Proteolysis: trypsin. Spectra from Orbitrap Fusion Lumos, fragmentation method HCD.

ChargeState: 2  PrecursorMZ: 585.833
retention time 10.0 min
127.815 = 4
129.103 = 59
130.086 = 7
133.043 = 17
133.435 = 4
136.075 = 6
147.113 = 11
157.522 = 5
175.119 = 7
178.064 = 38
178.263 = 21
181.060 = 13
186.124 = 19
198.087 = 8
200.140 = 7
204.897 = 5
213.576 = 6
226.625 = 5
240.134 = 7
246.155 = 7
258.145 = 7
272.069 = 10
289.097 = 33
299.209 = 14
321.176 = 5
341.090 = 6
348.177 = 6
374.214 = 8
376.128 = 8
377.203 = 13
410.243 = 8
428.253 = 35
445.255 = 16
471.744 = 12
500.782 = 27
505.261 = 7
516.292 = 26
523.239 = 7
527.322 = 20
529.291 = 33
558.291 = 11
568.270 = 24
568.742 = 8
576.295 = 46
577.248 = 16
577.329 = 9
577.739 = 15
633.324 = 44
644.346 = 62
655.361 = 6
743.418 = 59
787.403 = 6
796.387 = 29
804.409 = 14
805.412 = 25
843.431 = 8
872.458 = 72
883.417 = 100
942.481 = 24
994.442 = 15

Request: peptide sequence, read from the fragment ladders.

Neutral mass 1169.651 Da (precursor m/z 585.833, 2+).

y fragments, read from the C-terminus, starting with one water and one proton (19.018):
y1 175.119: +156.101 = R
y2 246.155: +71.036 = A
y3 374.214: +128.059 = Q
y4 445.255: +71.041 = A
y5 516.292: +71.037 = A
y6 644.346: +128.054 = Q
y7 743.418: +99.072 = V
y8 872.458: +129.040 = E
Whole peptide (MH+) minus the last y ion: 298.20 = an unresolved gap

The b series goes from the N-terminus, and its starting value is a proton (1.007):
b ion 299.209: +298.202 = an unresolved gap
b ion 428.253: +129.044 = E
b ion 527.322: +99.069 = V

The steps fix <gap 298.202>EVQAAQAR, where a mass stands for residues that they leave open.

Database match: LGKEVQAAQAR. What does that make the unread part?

The gap of 298.202 is LGK, calculated 298.200.
Its calculated mass is 1169.652 Da, and the precursor gives 1169.651.

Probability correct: 99%
Peak identities:
- y1, 175.119
- y2, 246.155
- b3, 299.209
- y3, 374.214
- b4-18, 410.243
- b4, 428.253
- y4, 445.255
- y9^2+, 500.782
- y5, 516.292
- b5, 527.322
- y10^2+, 529.291
- precursor-17^2+, 577.329
- y6, 644.346
- y7, 743.418
- y8, 872.458